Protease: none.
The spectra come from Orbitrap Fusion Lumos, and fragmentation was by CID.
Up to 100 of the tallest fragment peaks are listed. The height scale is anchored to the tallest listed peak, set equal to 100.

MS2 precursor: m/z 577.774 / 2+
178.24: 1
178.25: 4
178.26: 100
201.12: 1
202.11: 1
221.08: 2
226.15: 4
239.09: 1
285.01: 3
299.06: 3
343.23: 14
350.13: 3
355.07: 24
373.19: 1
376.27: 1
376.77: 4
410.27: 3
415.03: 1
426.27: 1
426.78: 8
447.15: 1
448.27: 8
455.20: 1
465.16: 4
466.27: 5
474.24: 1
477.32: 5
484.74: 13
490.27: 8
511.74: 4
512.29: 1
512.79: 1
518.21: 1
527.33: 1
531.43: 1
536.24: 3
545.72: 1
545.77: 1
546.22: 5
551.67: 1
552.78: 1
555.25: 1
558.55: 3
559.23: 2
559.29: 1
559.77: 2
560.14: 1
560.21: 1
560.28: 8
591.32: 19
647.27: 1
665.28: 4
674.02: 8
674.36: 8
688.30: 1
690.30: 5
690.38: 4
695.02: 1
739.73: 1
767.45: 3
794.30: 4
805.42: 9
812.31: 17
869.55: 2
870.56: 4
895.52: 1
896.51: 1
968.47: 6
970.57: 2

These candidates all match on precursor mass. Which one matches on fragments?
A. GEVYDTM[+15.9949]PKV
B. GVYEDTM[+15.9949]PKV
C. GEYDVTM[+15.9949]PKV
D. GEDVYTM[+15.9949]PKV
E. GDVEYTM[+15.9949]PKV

Answer C: GEYDVTM[+15.9949]PKV. The number of matched b and y ions is 7 for A, 5 for B, 11 for C, 7 for D and 5 for E.

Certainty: firm
Marked peaks: 343.23 y3+, 350.13 b3+, 373.19 int. M[+15.9949]PK, 447.15 b4-H2O+, 465.16 b4+, 474.24 int. TM[+15.9949]PK, 484.74 y8++, 490.27 y4+, 546.22 b5-H2O+, 591.32 y5+, 647.27 b6-H2O+, 665.28 b6+, 690.38 y6+, 794.30 b7-H2O+, 805.42 y7+, 812.31 b7+, 968.47 y8+